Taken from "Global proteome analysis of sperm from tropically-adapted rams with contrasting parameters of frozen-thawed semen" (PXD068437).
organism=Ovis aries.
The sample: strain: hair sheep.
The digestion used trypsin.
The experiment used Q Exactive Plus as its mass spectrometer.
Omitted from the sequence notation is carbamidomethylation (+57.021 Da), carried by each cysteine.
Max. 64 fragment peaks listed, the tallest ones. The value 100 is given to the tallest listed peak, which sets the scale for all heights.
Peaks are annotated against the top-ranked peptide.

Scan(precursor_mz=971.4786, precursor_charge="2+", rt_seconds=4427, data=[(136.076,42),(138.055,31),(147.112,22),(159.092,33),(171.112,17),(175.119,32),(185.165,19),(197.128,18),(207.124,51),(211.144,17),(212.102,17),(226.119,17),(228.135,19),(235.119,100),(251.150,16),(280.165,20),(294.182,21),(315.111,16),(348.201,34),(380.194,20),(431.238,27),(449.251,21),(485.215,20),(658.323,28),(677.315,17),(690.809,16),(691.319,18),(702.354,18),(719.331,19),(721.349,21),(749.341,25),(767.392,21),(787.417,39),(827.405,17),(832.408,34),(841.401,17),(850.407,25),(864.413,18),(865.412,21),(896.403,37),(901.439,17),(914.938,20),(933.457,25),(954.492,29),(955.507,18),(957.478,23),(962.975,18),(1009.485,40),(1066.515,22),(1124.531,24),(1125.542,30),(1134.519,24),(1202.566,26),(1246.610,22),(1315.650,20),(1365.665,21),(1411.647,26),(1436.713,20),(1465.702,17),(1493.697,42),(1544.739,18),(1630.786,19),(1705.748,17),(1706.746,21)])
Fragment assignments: Imm-W 159.092; y1 175.119; y6 658.323; y11 1202.566; y9 957.478; b3-H2O 294.182; y12 1315.650; y14 1630.786; precursor-NH3++ 962.975; a2 171.112
Potential peptides:
#1 TPIEWINMGLEPGSQNR: 0.90
Modifications: none | Molecular formula: C84H132N24O27S | Calculated mass: 1940.9414 Da | Error: +0.6 ppm | Backbone bonds with an ion: 6 of 16 | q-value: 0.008 | Observed mass: 1940.943 Da